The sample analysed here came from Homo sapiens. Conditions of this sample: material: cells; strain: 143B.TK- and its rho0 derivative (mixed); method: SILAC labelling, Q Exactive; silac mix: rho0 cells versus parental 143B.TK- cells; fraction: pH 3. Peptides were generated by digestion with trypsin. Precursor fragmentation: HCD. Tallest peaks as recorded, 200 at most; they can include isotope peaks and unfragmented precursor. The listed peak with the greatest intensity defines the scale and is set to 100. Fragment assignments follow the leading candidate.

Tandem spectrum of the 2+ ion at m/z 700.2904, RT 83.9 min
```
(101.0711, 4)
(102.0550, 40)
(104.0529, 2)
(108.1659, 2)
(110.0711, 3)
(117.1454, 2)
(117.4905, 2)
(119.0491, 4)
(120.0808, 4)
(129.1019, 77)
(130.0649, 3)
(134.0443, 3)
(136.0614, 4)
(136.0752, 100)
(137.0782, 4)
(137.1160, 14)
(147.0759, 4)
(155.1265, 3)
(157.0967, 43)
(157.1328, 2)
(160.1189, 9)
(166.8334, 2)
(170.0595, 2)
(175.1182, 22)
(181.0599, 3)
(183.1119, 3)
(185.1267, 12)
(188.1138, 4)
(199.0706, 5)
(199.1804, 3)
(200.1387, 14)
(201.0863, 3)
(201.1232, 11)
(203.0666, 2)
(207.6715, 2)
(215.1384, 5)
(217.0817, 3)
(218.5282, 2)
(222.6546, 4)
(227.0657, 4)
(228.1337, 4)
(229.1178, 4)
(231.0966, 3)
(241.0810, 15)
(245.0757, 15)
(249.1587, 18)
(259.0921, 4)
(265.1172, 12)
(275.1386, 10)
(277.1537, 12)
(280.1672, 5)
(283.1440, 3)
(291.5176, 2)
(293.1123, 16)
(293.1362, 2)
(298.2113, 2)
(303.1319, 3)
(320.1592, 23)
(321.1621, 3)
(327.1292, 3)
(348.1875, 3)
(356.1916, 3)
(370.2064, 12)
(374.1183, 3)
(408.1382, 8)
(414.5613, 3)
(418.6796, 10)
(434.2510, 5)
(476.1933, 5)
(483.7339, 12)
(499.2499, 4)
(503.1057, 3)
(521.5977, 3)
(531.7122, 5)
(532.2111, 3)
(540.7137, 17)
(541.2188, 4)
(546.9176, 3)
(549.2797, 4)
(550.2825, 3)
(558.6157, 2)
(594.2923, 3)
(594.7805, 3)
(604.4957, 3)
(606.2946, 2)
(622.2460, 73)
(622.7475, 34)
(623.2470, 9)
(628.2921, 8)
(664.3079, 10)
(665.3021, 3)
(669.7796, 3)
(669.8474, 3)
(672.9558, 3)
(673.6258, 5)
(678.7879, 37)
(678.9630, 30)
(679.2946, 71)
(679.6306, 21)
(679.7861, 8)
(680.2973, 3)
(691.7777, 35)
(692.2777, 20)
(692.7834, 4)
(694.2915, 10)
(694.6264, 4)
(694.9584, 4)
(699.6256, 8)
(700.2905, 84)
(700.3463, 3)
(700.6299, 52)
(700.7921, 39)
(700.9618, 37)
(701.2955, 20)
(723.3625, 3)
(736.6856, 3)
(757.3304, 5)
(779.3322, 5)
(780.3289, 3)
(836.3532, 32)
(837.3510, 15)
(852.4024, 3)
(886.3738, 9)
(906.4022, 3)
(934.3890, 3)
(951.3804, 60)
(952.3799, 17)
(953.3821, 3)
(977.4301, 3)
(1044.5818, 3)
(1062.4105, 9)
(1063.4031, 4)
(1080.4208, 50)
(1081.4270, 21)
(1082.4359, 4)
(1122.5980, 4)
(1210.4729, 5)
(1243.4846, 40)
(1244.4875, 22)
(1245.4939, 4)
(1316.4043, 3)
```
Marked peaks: y1 at 175.1182, y3 at 434.2510, y4 at 549.2797, y5 at 664.3079, y6 at 779.3322, y7 at 836.3532, y7 2+ at 418.6796, y8 at 951.3804, y8 2+ at 476.1933, y9 at 1080.4208, y9 2+ at 540.7137, y10 at 1243.4846, y10 2+ at 622.2460, b1 at 157.0967, b2 at 320.1592, y9-H2O at 1062.4105, y9-H2O 2+ at 531.7122, a1 at 129.1019, precursor-NH3 2+ at 691.7777, precursor 2+ at 700.2905, int ED-CO at 217.0817, int ED-H2O at 227.0657, int ED at 245.0757, int YE-CO at 265.1172, int YE at 293.1123, int YED at 408.1382, immonium E at 102.0550, immonium M at 104.0529, immonium Y at 136.0752, immonium Y iso1 at 137.0782, b2 iso1 at 321.1621, y9-H2O 2+ iso1 at 532.2111, y9 2+ iso1 at 541.2188, y10 2+ iso1 at 622.7475, y10 2+ iso2 at 623.2470, precursor-NH3 2+ iso1 at 692.2777, precursor-NH3 2+ iso2 at 692.7834, precursor 2+ iso1 at 700.7921, precursor 2+ iso2 at 701.2955, y6 iso1 at 780.3289, y7 iso1 at 837.3510, y8 iso1 at 952.3799, y8 iso2 at 953.3821, y9 iso1 at 1081.4270, y9 iso2 at 1082.4359, y10 iso1 at 1244.4875, y10 iso2 at 1245.4939
Assignment: (carb)-IYEDGDDDMKR
Estimated confidence: 0.99
Modified residues: carbamylation on the N-terminus
Chemical formula: C56H86N16O24S
Theoretical neutral mass: 1398.5722 Da
Bonds covered: 9 of 10
Protein match: Calcyclin-binding protein (CACYBP, Q9HB71)
Neutral mass: 1398.566 Da
Order taken from the database: M9-K10